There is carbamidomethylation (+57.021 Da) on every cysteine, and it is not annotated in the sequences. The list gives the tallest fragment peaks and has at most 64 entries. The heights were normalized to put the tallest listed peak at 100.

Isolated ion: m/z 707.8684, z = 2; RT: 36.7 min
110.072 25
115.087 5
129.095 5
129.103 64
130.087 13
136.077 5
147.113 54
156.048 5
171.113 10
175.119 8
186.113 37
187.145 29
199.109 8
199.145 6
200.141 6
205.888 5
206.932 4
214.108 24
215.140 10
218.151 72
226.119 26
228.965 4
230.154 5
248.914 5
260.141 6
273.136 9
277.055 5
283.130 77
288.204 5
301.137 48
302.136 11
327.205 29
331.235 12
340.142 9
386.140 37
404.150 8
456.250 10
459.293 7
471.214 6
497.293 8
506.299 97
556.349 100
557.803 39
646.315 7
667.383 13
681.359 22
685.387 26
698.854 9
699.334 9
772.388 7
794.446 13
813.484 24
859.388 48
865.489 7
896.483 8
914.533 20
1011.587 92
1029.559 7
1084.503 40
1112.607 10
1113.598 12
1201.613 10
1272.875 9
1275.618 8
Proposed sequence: [+43.0058]-LSCPTKEPQIAK
Certainty: probable
Modifications: carbamylation on the N-terminus
Chemical formula: C60H103N17O20S
Bonds covered: 9 of 11
From protein: Protein O-glucosyltransferase 3 (POGLUT3, Q7Z4H8)
Location: 154-165
Organism: Homo sapiens
Precursor neutral mass: 1413.722 Da
Order not shown by the fragments: L1-C3
Annotated peaks: 129.10 a1; 130.09 y1-NH3; 147.11 y1; 171.11 int PT-CO; 199.11 int PT; 200.14 y2-H2O; 218.15 y2; 226.12 b2-H2O; 327.21 int PTK; 331.24 y3; 456.25 int PTKE; 459.29 y4; 497.29 y9-H2O^2; 506.30 y9^2; 556.35 y5; 667.38 y6-H2O; 681.36 int PTKEPQ; 685.39 y6; 813.48 y7; 859.39 b7; 914.53 y8; 1011.59 y9; 1084.50 b9

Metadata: This one is from Homo sapiens. Acquired with HCD fragmentation.